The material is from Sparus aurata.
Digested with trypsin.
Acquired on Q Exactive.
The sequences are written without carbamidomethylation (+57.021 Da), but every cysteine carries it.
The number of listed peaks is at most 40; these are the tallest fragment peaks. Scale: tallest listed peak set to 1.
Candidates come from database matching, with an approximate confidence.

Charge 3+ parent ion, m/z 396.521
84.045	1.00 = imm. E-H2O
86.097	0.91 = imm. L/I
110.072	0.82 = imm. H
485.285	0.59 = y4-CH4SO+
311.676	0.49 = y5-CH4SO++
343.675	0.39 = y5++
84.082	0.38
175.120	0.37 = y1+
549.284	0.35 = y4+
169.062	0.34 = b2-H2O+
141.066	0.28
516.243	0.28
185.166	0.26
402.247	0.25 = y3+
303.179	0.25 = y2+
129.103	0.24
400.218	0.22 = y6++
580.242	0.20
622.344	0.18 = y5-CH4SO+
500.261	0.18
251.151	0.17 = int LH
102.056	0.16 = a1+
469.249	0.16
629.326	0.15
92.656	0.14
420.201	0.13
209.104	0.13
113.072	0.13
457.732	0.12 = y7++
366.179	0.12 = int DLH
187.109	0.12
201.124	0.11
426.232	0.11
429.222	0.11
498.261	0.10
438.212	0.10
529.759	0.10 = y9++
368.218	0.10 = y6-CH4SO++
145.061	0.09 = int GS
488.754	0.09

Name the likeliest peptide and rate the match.
EGSDLHM[+15.9949]VQR
Match confidence: very strong, 99%